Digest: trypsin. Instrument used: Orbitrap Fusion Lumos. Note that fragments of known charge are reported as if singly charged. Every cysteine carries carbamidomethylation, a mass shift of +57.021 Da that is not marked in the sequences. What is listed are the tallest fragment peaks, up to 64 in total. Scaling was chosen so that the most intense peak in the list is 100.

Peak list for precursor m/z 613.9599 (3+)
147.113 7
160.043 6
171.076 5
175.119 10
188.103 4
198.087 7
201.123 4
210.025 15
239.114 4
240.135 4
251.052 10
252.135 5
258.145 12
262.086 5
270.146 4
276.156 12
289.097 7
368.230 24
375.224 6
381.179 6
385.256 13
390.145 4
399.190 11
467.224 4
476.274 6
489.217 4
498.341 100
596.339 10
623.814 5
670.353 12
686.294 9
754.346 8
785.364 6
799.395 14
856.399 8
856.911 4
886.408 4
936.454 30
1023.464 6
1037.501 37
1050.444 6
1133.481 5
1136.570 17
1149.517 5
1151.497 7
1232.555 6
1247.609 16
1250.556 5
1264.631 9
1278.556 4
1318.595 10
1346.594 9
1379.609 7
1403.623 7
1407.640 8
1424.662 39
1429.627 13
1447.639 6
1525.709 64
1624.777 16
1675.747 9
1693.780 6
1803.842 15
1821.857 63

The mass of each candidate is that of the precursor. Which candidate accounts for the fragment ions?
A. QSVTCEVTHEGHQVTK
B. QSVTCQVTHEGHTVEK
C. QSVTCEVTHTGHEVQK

B, which is QSVTCQVTHEGHTVEK. Tally of matched b and y ions: 7 for A, 13 for B and 7 for C.

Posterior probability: 99%
Fragment matches: y1+ at 147.113, y2+ at 276.156, y3+ at 375.224, y4+ at 476.274, y6+ at 670.353, y7+ at 799.395, y8+ at 936.454, y9+ at 1037.501, y10+ at 1136.570, y11+ at 1264.631, y12+ at 1424.662, y13+ at 1525.709, y14+ at 1624.777, y2-H2O+ at 258.145, y11-NH3+ at 1247.609, y11-H2O++ at 623.814, y12-NH3+ at 1407.640, y13-H2O++ at 754.346, b2-H2O+ at 198.087, b4-NH3+ at 399.190, b6-H2O+ at 686.294, b7-H2O+ at 785.364, b8-H2O+ at 886.408, b9-H2O+ at 1023.464, b12-H2O+ at 1346.594, b13-H2O+ at 1447.639, b15-H2O+ at 1675.747, a2+ at 188.103, internal-VT at 201.123, internal-TH at 239.114, internal-TC at 262.086, internal-CQ at 289.097, internal-TCQ at 390.145, internal-VTHE at 467.224